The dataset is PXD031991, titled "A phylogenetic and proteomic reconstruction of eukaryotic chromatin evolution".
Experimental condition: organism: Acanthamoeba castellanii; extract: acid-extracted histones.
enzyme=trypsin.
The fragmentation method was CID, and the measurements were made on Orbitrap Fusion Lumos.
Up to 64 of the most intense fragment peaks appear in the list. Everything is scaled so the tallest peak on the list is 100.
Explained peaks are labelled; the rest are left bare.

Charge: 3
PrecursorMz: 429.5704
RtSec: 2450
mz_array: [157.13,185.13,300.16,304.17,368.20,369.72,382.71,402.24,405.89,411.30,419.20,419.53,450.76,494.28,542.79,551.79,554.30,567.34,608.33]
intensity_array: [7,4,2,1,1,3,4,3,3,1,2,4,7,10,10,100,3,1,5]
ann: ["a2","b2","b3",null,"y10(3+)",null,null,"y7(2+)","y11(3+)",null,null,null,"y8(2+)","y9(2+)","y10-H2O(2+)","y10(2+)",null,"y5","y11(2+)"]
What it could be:
1. ALDSPHVGHVVR (prob. 0.99)
PTMs: none; Share of listed intensity explained: 89%; Bond coverage: 6 of 11; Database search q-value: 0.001; Protein: Uncharacterized protein (NVIE_010650, A0A060HNZ6); Neutral mass: 1285.689 Da; Order not fixed by the main ion series: H6-V7, G8-R12